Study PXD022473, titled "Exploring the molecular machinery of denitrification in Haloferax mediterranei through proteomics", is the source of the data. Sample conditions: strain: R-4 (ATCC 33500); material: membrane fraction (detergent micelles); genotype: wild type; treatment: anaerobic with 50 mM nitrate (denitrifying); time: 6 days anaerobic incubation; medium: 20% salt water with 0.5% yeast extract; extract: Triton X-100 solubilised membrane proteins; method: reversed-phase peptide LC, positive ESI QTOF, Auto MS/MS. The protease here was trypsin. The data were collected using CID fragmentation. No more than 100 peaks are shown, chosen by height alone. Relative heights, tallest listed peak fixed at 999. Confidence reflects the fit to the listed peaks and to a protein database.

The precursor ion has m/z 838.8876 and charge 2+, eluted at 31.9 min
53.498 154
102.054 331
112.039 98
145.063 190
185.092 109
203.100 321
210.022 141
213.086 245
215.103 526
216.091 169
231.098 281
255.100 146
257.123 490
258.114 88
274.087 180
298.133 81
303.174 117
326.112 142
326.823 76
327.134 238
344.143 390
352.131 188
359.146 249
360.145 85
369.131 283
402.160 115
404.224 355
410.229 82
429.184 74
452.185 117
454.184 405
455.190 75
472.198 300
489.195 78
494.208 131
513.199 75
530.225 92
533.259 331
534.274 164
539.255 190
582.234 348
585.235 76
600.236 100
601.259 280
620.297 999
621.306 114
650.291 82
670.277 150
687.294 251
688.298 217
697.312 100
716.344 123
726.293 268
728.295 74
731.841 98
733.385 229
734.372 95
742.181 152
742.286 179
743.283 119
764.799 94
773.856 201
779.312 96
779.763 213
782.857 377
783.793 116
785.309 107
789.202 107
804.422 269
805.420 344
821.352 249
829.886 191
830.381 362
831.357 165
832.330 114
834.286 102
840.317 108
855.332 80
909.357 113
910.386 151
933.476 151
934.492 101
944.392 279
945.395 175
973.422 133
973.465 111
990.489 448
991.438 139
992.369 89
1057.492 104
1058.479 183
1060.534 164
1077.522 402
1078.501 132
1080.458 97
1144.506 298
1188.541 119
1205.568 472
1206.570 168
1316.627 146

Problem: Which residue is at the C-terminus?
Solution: Arginine [R].

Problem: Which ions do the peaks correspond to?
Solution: 303.174 (y(2) +QR), 404.224 (y(3) +T), 533.259 (y(4) +E), 620.297 (y(5) +S), 733.385 (y(6) +L), 804.422 (y(7) +A), 933.476 (y(8) +E), 990.489 (y(9) +G), 1077.522 (y(10) +S), 539.255 (y(10)++), 1205.568 (y(11) +Q), 731.841 (y(13)++ +EQ), 215.103 (b(2) +[+42.0106]-AT), 344.143 (b(3) +E), 472.198 (b(4) +Q), 687.294 (b(6) +QS), 944.392 (b(9) +GEA), 1057.492 (b(10) +L), 1144.506 (b(11) +S), 716.344 (y(6)-NH3), 973.465 (y(9)-NH3), 1188.541 (y(11)-NH3), 1316.627 (y(12)-NH3), 773.856 (y(14)-NH3++), 454.184 (b(4)-H2O), 670.277 (b(6)-NH3), 726.293 (b(7)-H2O), 855.332 (b(8)-H2O), 829.886 (precursor-H2O++), 830.381 (precursor-NH3++), 213.086 (internal-TE-H2O), 231.098 (internal-TE), 257.123 (internal-QQ), 402.160 (internal-QSGE), 102.054 (imm(E)), 455.190 (b(4)-H2O iso1), 688.298 (b(6) iso1), 945.395 (b(9) iso1), 1206.570 (y(11) iso1)

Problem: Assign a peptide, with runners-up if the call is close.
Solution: [+42.0106]-ATEQQSGEALSETQR
Confidence: near certain
Runners-up: none close

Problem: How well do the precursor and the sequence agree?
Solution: The theoretical value, m/z 838.8897, yields a relative error of -2.5 ppm.